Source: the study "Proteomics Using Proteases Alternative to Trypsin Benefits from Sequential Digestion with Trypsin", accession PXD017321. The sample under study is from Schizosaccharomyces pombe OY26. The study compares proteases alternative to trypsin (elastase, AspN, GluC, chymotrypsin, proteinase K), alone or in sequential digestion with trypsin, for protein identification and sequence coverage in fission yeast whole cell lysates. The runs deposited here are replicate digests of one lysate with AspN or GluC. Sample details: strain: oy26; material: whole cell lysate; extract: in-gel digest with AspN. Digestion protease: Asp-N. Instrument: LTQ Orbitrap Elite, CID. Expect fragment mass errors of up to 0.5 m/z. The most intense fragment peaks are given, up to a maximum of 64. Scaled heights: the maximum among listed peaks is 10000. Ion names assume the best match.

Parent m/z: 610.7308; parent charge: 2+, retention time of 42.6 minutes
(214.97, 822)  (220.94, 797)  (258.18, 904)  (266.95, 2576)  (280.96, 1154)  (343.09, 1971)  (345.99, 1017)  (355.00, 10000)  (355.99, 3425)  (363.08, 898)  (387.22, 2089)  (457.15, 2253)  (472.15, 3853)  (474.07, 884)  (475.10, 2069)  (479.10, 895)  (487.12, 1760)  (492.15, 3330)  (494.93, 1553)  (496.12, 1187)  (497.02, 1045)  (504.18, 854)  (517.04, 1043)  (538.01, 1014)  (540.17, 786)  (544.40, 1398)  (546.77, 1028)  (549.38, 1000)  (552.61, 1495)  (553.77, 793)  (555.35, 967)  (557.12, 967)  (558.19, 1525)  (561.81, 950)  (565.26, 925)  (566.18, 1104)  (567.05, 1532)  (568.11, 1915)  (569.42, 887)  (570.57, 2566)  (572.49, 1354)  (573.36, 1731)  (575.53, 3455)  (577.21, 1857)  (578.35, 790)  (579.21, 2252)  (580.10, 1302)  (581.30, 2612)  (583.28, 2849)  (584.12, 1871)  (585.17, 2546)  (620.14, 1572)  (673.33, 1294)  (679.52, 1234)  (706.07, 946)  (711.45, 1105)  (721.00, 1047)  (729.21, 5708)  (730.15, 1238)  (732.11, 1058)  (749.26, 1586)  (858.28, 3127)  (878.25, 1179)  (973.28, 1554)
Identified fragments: {"363.08": "y3", "492.15": "y4", "620.14": "y5", "749.26": "y6", "878.25": "y7", "214.97": "b2", "343.09": "b3", "472.15": "b4", "729.21": "b6", "858.28": "b7", "973.28": "b8", "345.99": "y3-17", "474.07": "y4-18", "475.10": "y4-17", "730.15": "b6 M+1"}
Likeliest peptide: DVQEEQEDND
Match probability: 99%
PTMs: none | Chemical formula: C46H69N13O26 | Monoisotopic mass: 1219.4477 Da | Error: -0.5 ppm | Explained intensity: 27% | Backbone bonds with an ion: 7 of 9 | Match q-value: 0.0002 | Protein: Plasma membrane ATPase 1 (pma1, P09627) | Position in protein: 53-62 | Protein's organism: Schizosaccharomyces pombe | Order not shown by the fragments: D1-V2, N9-D10